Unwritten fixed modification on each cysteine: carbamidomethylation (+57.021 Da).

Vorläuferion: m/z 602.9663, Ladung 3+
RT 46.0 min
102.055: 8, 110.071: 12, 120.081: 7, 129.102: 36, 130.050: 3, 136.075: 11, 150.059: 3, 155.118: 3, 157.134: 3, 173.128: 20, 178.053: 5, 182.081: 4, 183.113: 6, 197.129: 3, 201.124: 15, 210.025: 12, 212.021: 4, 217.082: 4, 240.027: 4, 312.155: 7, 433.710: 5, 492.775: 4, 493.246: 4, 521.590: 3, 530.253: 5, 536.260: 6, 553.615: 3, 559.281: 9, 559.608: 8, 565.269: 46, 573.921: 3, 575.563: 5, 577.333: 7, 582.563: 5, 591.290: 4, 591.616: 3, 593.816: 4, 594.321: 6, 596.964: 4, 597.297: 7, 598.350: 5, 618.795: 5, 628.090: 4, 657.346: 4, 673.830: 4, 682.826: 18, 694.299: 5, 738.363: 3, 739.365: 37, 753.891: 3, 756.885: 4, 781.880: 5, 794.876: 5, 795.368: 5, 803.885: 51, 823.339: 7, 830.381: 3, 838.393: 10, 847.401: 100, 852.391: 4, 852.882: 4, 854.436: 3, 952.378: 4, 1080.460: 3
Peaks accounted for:
102.06 → imm(E)
150.06 → y1
173.13 → a2
183.11 → b2-18
201.12 → b2
217.08 → int(SE)
312.16 → b3-18
492.78 → b8^2
493.25 → y11^3
536.26 → y12^3
565.27 → y4
596.96 → precursor-18^3
597.30 → precursor-17^3
618.80 → y9^2
673.83 → y10-18^2
682.83 → y10^2
694.30 → y5
739.37 → y11^2
756.89 → b12-17^2
794.88 → y12-18^2
795.37 → y12-17^2
803.89 → y12^2
823.34 → y6
838.39 → y13-18^2
847.40 → y13^2
952.38 → y7
Top hit: LSELQRKEEEMRQM
Confidence in the match: almost certain
Lower-ranked matches: none
Modifications: none | Molecular formula: C73H127N23O26S2 | Theoretical neutral mass: 1805.8764 Da | Mass error: +0.4 ppm | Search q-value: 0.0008 | Order not fixed by the main ion series: R6-K7, M11-Q13

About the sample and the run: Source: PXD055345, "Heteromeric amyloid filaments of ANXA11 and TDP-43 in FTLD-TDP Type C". The specimen is from Homo sapiens. Sample conditions: material: prefrontal cortex, sarkosyl-insoluble filament extract; clinical group: FTLD-TDP type C; extract: sarkosyl-insoluble, chymotrypsin digest; fraction: 4. Proteolysis was carried out with chymotrypsin. These are HCD spectra acquired on Q Exactive Plus.